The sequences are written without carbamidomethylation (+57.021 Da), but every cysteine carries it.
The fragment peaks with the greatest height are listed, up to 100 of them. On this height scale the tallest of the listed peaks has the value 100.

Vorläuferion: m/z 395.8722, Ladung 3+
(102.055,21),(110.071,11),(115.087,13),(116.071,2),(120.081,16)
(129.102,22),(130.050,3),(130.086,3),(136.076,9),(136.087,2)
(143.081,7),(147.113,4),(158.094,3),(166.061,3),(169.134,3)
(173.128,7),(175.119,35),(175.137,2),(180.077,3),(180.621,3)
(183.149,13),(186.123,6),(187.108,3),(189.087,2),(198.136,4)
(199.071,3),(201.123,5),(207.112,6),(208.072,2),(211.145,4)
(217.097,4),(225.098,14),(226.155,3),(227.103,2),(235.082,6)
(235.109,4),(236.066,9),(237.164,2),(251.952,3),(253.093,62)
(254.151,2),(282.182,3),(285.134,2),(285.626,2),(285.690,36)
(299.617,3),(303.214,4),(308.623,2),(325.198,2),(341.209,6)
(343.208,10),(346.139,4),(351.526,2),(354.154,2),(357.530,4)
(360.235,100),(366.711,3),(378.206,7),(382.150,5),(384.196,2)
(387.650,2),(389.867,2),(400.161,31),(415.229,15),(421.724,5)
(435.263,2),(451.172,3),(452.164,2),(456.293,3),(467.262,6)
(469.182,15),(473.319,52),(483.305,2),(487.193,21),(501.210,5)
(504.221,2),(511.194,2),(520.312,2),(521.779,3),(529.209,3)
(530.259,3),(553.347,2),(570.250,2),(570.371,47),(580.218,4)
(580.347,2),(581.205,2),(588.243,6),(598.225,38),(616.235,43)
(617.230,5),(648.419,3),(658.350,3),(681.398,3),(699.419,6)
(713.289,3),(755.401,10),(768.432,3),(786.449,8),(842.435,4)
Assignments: 360.235 = y3, 253.093 = b2, 473.319 = y4, 570.371 = y5, 616.235 = b5, 598.225 = b5-H2O, 285.690 = y5^2, 175.119 = y1, 400.161 = b3, 102.055 = imm. E, 487.193 = b4, 120.081 = imm. F, 469.182 = b4-H2O, 225.098 = a2, 183.149 = int(PL-CO), 110.071 = imm. H, 343.208 = y3-NH3, 786.449 = y7, 467.262 = y8^2, 341.209 = y6-H2O^2, 207.112 = int(FS-CO), 186.123 = int(GK), 235.082 = b2-H2O, 588.243 = a5, 699.419 = y6, 501.210 = int(HFSE), 382.150 = b3-H2O, 235.109 = int(FS), 303.214 = y2, 217.097 = int(FS-H2O), 211.145 = int(PL), 357.530 = y9^3, 681.398 = y6-H2O, 299.617 = b5-H2O^2, 180.621 = y3^2, 158.094 = y1-NH3, 456.293 = y4-NH3, 768.432 = y7-H2O, 713.289 = b6, 553.347 = y5-NH3, 237.164 = y4^2, 227.103 = int(EP), 389.867 = prec-H2O^3, 285.134 = int(HF), 308.623 = b5^2
Peptide: DHFSEPLGKR
Chance of being right: 99%
Chemical formula: C52H80N16O16; Matched intensity: 75%; Protein match: Mitochondrial GTP/GDP carrier protein 1 (GGC1, P38988); Protein positions: 58-67; Order not shown by the fragments: none

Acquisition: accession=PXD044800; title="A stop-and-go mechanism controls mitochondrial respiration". Organism(s): Saccharomyces cerevisiae. Sample conditions: material: mitochondria. The proteins had been digested by trypsin. The instrument used was Orbitrap Exploris 480.